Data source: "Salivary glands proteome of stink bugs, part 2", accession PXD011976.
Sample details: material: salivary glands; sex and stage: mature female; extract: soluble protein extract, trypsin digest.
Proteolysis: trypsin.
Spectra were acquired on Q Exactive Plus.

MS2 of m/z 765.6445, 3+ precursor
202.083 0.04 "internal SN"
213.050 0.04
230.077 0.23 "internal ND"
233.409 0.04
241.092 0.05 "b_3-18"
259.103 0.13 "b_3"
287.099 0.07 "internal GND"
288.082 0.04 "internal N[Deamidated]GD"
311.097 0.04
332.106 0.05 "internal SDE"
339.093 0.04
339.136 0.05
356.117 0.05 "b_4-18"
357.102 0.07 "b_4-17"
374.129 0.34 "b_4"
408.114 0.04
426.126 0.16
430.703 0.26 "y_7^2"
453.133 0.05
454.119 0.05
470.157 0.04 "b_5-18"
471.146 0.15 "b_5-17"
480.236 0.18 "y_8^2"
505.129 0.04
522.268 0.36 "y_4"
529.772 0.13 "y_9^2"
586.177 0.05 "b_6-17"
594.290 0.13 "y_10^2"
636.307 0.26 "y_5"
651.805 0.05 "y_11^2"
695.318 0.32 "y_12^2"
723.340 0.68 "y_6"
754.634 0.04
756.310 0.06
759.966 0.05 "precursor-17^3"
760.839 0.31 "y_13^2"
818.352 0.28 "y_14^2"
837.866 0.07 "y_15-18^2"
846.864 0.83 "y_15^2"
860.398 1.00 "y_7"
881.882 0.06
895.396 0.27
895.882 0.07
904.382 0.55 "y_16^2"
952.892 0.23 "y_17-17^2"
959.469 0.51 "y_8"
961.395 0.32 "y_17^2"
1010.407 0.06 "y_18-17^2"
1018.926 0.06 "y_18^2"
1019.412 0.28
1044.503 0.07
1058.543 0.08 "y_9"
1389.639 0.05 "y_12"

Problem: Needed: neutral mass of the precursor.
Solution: With 1.00728 as the proton mass, (m/z − 1.00728) × 3 = 2293.912 Da.

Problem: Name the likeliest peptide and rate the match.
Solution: SGNDNN[Deamidated]GDMSDEVVHSNPYSR
Probability correct: 0.98
Alternative assignments: none

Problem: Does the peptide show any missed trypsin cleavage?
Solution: Zero missed sites.

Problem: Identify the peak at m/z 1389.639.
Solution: The ion y_12 accounts for m/z 1389.639: the last 12 residues (SDEVVHSNPYSR), charge 1+.

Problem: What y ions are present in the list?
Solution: y4, y5, y6, y7, y8, y9, y10, y11, y12, y13, y14, y15, y16, y17 and y18.

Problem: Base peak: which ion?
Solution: That peak, m/z 860.398, is y_7: the last 7 residues (HSNPYSR), charge 1+.